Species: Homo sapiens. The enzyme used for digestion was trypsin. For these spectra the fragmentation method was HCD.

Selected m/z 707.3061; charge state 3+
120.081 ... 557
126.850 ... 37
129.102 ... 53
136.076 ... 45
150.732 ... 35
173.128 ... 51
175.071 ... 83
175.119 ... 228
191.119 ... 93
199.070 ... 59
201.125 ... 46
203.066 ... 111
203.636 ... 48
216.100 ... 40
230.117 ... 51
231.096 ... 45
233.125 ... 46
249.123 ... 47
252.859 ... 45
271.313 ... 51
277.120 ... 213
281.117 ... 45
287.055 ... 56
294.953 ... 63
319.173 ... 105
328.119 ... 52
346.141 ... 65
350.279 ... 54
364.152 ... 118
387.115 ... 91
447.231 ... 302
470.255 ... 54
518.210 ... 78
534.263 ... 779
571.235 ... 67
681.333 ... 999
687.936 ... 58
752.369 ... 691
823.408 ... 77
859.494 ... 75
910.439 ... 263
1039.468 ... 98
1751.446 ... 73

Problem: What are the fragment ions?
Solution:
y1: 175.119
y3: 319.173
y4: 447.231
y5: 534.263
y6: 681.333
y7: 752.369
y8: 823.408
y9: 910.439
b2: 203.066
b5: 518.210
b4-H2O: 387.115
b6-H2O: 571.235
a2: 175.071
int(SL-CO): 173.128
int(SL): 201.125
int(SQ): 216.100
int(EF-CO): 249.123
int(EF): 277.120
int(SEF-H2O): 346.141
int(SEF): 364.152
imm F: 120.081

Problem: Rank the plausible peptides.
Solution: DSDSLAESEFESAAFSQGSR
Est. probability: 99%
Close rivals: nothing close

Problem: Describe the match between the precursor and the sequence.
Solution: Expected m/z 707.3065; deviation -0.6 ppm.

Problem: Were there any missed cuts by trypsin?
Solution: No site was missed.

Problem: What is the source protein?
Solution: Protein PHTF1 (PHTF1, Q9UMS5), residues 333 to 352.